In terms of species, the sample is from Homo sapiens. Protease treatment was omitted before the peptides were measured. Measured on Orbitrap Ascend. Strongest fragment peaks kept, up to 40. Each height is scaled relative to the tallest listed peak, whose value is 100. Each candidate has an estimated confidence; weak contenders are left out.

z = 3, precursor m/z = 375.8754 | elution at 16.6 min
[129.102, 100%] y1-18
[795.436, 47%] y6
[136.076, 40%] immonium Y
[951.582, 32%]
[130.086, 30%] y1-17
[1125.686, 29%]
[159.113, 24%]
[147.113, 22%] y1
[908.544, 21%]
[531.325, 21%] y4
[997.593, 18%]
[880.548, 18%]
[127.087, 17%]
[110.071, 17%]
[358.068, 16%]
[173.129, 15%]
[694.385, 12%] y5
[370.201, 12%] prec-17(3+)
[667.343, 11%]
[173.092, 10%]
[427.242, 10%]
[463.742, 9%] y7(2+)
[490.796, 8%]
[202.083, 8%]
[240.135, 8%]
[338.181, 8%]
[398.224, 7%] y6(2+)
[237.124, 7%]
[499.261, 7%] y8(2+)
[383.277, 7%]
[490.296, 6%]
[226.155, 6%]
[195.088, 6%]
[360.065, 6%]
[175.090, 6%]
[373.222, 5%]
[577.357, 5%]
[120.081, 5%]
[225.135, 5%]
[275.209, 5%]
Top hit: KAMTYVREK
How sure: 99%
Mods: none
Calculated mass: 1124.6012 Da
Precursor mass error: +2.8 ppm
Matched intensity: 47%
Backbone bonds with an ion: 6 of 8
Source protein: Collagen alpha-1(XII) chain (COL12A1, Q99715)
Protein positions: 521-529
Measured neutral mass: 1124.604 Da